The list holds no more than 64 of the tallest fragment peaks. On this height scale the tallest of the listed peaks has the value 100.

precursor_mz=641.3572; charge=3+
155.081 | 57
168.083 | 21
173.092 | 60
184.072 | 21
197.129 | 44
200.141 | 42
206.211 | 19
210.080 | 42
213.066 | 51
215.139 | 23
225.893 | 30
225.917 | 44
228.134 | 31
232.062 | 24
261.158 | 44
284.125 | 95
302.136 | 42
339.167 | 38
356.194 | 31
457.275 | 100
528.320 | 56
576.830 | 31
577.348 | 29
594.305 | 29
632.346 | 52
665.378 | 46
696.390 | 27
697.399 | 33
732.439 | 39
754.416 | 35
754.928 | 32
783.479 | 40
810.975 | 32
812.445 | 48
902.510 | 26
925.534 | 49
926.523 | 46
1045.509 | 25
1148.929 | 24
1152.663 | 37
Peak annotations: 261.16 (y2 +NK); 457.28 (y4 +PV); 528.32 (y5 +A); 665.38 (y6 +H); 812.45 (y7 +F); 925.53 (y8 +I); 1152.66 (y10 +NI); 576.83 (y10++); 697.40 (y12++ +LQ); 754.42 (y13++ +N); 810.98 (y14++ +L); 173.09 (b2 +AT); 302.14 (b3 +E); 632.35 (y11-NH3++); 155.08 (b2-H2O); 284.13 (b3-H2O); 197.13 (internal-PV); 200.14 (internal-LN-CO); 228.13 (internal-LN); 356.19 (internal-NLQ)
Plausible peptides: {"ATELNLQNIIFHAPVNK": 0.99}
PTMs: none
Elemental formula: C87H140N24O25
Calculated monoisotopic mass: 1921.0421 Da
Error: +4.0 ppm
Share of listed intensity explained: 61%
Bond coverage: 11 of 16
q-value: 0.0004
Observed mass: 1921.050 Da

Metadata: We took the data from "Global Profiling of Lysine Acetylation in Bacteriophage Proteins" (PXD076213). The proteins underwent trypsin digestion. Run on Q Exactive HF, fragmented with HCD.